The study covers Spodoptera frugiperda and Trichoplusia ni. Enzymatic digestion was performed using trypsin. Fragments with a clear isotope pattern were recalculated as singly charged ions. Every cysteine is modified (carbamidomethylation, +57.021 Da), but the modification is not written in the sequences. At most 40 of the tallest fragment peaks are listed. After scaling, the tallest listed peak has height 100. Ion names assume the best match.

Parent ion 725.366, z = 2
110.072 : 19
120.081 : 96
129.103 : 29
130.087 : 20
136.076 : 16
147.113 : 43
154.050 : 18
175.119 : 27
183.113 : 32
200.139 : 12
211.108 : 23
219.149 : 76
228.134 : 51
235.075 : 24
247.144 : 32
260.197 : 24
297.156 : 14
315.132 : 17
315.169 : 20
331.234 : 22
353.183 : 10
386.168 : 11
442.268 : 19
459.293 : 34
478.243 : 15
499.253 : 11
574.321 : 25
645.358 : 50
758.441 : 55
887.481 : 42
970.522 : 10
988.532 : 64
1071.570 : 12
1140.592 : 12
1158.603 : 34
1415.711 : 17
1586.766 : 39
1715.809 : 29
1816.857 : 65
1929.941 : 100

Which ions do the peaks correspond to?
- 147.113: y1 +K
- 260.197: y2 +L
- 331.234: y3 +A
- 459.293: y4 +Q
- 574.321: y5 +D
- 645.358: y6 +A
- 758.441: y7 +L
- 887.481: y8 +E
- 988.532: y9 +T
- 228.134: b2 +LN
- 315.169: b3 +S
- 129.103: y1-H2O
- 130.087: y1-NH3
- 442.268: y4-NH3
- 970.522: y9-H2O
- 1071.570: y10-CH4SO
- 1158.603: y11-CH4SO
- 211.108: b2-NH3
- 297.156: b3-H2O
- 499.253: b5-CH4SO
- 200.139: a2
- 235.075: internal-SM(ox)
- 315.132: internal-ADQ
- 386.168: internal-ADQA

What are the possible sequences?
1) LNSM(ox)TELADQALK (0.99)

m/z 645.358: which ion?
Peak at m/z 645.358, assigned y6: the last 6 residues (ADQALK), charge 1+.

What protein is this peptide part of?
Laminin subunit gamma-1 (LOC118261874, A0A9R0CTG2, Spodoptera frugiperda), residues 1258 to 1270 (shared; other genes: 1).

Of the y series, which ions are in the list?
y1, y2, y3, y4, y5, y6, y7, y8 and y9.

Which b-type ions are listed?
b2 and b3.